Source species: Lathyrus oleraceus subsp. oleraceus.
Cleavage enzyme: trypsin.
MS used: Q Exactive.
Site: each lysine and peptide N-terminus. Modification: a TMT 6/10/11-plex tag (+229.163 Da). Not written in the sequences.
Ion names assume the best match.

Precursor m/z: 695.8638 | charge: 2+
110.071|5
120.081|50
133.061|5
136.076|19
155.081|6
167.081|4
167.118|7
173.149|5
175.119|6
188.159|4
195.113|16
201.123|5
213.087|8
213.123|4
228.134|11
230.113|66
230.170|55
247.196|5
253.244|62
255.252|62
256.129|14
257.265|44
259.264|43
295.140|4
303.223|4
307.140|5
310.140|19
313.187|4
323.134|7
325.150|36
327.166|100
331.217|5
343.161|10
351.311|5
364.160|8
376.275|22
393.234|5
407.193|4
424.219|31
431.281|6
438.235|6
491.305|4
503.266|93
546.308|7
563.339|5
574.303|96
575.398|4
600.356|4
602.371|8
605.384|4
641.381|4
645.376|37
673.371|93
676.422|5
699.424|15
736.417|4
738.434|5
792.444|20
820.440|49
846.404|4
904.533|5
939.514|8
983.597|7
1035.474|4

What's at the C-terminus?
Asparagine, symbol N.

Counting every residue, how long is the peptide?
11 residues.

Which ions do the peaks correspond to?
120.081 F immonium; 133.061 y1; 167.118 int. PP-CO; 195.113 int. PP; 213.087 y2-NH3; 230.113 y2; 230.170 intact tag; 303.223 a1; 310.140 y3-NH3; 327.166 y3; 331.217 b1; 343.161 int. GDAV; 407.193 y4-NH3; 424.219 y4; 503.266 b3; 546.308 a4; 574.303 b4; 645.376 a5; 673.371 b5; 792.444 a6; 820.440 b6

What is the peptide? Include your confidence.
TGDAVFFPPPN (confident)

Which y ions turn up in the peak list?
y1, y2, y3 and y4.

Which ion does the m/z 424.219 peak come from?
The peak at m/z 424.219 comes from y4, that is, the last 4 residues (PPPN), charge 1+.

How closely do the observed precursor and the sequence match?
Since the calculated m/z is 695.8639, the error works out to -0.1 ppm.

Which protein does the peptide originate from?
Cupin type-1 domain-containing protein (KIW84_076011, A0A9D5A2S6, Pisum sativum), residues 346 to 356.